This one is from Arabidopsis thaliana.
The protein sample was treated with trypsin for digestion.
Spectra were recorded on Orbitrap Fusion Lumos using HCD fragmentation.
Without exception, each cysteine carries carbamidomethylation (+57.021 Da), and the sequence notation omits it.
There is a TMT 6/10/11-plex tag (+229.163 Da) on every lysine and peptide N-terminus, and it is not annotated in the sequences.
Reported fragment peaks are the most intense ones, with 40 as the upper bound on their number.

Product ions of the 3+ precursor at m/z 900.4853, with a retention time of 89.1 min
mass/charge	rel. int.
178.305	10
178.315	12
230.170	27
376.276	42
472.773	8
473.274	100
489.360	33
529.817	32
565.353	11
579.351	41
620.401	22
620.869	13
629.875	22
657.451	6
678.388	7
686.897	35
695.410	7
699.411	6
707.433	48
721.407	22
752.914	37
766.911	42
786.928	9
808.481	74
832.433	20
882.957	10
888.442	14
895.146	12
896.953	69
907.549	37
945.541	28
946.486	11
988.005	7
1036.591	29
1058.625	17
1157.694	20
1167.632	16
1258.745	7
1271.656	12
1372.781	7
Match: NKEDIVTNCMEVTSMLK
How sure: confident, 99%
Monoisotopic mass: 2698.4312 Da
Error: +1.1 ppm
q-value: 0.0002
Residues whose order the peaks leave open: N1-D4
Peaks accounted for: 230.170 -> tag ion; 376.276 -> y1; 473.274 -> b4++; 489.360 -> y2; 529.817 -> b5++; 579.351 -> b6++; 620.401 -> y3; 620.869 -> b7-H2O++; 629.875 -> b7++; 678.388 -> b8-NH3++; 686.897 -> b8++; 707.433 -> y4; 766.911 -> b9++; 808.481 -> y5; 832.433 -> b10++; 888.442 -> b11-NH3++; 896.953 -> b11++; 907.549 -> y6; 945.541 -> b4; 946.486 -> b12++; 988.005 -> b13-H2O++; 1036.591 -> y7; 1058.625 -> b5; 1157.694 -> b6; 1167.632 -> y8; 1258.745 -> b7; 1372.781 -> b8